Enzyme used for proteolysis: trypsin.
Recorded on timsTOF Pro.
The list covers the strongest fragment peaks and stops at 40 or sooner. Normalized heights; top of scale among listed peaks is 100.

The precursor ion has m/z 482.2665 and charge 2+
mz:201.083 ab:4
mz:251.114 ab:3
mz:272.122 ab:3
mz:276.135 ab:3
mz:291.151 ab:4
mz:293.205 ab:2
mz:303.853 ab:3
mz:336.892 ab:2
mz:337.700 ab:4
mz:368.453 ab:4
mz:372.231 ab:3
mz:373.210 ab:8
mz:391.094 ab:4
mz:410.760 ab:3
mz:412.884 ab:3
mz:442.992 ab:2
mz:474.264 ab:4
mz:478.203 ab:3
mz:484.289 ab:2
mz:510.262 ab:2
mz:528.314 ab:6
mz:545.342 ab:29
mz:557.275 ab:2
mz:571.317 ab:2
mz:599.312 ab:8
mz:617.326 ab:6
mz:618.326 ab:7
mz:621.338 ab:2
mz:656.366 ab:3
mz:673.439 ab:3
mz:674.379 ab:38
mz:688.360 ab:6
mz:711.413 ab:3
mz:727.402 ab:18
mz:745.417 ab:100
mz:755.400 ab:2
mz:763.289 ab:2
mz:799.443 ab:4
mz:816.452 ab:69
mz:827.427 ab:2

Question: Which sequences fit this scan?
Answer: FAAEERIK, secure

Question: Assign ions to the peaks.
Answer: 272.122: internal-AAE, 373.210: y6 2+, 528.314: y4-NH3, 545.342: y4, 656.366: y5-H2O, 674.379: y5, 727.402: y6-H2O, 745.417: y6, 816.452: y7

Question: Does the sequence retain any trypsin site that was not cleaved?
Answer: 1: after R6.

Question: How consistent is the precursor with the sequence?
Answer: Calc. m/z 482.2665, error -0.1 ppm.

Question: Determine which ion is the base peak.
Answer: The peak at m/z 745.417 is the ion y6, which here means the last 6 residues (AEERIK), charge 1+.

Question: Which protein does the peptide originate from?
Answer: Imidazolonepropionase related amidohydrolase (CCNA_02051, A0A0H3C8U8), residues 278 to 285.